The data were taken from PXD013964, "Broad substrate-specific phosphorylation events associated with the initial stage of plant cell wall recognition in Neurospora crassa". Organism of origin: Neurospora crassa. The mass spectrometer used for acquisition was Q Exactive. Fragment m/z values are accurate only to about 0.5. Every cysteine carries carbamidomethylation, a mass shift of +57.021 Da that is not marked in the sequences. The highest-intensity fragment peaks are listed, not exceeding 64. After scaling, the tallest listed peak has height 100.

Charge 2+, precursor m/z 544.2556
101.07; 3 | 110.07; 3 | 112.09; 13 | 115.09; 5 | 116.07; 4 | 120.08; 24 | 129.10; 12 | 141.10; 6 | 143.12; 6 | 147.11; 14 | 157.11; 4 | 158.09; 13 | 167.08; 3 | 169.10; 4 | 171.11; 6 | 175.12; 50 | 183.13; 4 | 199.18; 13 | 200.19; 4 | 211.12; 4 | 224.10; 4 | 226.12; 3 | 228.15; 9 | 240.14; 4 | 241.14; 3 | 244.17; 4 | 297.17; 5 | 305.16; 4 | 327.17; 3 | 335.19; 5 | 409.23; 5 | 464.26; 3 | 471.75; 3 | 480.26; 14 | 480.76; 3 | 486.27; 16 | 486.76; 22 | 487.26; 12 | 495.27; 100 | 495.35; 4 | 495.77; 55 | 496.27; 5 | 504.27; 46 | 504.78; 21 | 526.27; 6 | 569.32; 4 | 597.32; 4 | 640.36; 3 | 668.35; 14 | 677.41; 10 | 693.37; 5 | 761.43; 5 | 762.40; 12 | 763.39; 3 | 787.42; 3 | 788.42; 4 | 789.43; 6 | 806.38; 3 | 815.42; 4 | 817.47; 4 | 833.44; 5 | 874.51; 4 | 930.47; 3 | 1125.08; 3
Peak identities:
m/z 175.12: y1 +R
m/z 335.19: y2 +C
m/z 464.26: y3 +E
m/z 761.43: y5 +CH
m/z 199.18: b2 +VV
m/z 327.17: b3 +K
m/z 157.11: y1-H2O
m/z 158.09: y1-NH3
m/z 171.11: a2
m/z 110.07: immonium H
Likeliest peptide: VVKCHECR, probability 90%
Modifications: only the fixed ones
Calculated mass: 1086.5063 Da
Precursor mass error: -8.8 ppm
Share of listed intensity explained: 16%
Order not shown by the fragments: C4-H5